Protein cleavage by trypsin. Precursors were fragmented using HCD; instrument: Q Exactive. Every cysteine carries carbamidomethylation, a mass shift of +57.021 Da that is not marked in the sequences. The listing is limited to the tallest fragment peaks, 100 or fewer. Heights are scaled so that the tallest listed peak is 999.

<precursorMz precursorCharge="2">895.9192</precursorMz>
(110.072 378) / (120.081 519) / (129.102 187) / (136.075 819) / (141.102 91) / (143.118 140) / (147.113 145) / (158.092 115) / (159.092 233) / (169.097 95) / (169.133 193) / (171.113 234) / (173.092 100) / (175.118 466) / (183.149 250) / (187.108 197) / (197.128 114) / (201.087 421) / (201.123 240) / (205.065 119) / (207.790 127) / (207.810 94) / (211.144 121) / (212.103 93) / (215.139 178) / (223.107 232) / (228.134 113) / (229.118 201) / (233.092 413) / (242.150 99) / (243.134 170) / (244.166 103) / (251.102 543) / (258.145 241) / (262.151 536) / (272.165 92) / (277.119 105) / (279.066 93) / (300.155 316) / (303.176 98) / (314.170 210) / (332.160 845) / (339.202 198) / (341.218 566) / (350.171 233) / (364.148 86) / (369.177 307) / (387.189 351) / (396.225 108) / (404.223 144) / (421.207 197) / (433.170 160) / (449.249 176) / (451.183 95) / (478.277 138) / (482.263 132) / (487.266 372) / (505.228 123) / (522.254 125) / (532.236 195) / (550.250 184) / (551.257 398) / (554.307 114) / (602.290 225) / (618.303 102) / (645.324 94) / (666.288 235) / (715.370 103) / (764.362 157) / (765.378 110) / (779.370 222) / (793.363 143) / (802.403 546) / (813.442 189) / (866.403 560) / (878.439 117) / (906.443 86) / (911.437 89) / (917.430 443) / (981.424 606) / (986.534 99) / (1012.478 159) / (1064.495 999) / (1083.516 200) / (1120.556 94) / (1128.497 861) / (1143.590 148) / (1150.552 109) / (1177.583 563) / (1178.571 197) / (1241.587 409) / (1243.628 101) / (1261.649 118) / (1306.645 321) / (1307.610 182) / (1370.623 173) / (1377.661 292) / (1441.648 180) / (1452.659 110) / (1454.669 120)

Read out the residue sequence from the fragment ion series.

With m/z 895.9192 and charge 2+, the precursor has a neutral mass of 1789.824 Da.

y ladder, starting at 19.018 for water plus a proton, read from the C-terminus:
y1 175.118: +156.100 = R
y2 303.176: +128.058 = Q
y3 404.223: +101.047 = T
y4 551.257: +147.034 = M(+15.99)
y5 666.288: +115.031 = D
y6 779.370: +113.082 = L/I
y7 866.403: +87.033 = S
y8 981.424: +115.021 = D
y9 1128.497: +147.073 = F
y10 1241.587: +113.090 = L/I
y11 1370.623: +129.036 = E
y12 1441.648: +71.025 = A
From the end of the y ladder to the whole peptide (MH+): 349.18 = an unread stretch

b ions, from the N-terminus, starting at a proton (1.007):
b2 251.102: +250.095 = a gap, perhaps S + Y
b3 350.171: +99.069 = V
b4 421.207: +71.036 = A
b5 550.250: +129.043 = E

Combined: (250.095 Da)VAELFDSLDM[Oxidation]TQR. These steps give only the mass of each gap. Mass does not tell L from I, so L stands for either.

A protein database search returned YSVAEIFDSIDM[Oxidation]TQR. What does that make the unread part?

YS weighs 250.095, for the gap of 250.095.
Calculated mass 1789.819 Da; observed 1789.824 Da.

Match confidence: almost certain
Assigned peaks:
120.081,imm F
136.075,imm Y
158.092,y_1-NH3
175.118,y_1
223.107,a_2
233.092,b_2-H2O
251.102,b_2
258.145,SVA internal
300.155,VAE internal
303.176,y_2
314.170,AEI internal
332.160,b_3-H2O
350.171,b_3
387.189,SVAE internal
404.223,y_3
421.207,b_4
505.228,EIFD internal
522.254,a_5
532.236,b_5-H2O
550.250,b_5
551.257,y_4
602.290,y_5-CH4SO
645.324,b_6-H2O
666.288,y_5
715.370,y_6-CH4SO
779.370,y_6
802.403,y_7-CH4SO
866.403,y_7
917.430,y_8-CH4SO
981.424,y_8
1064.495,y_9-CH4SO
1128.497,y_9
1177.583,y_10-CH4SO
1241.587,y_10
1370.623,y_11
1377.661,y_12-CH4SO
1441.648,y_12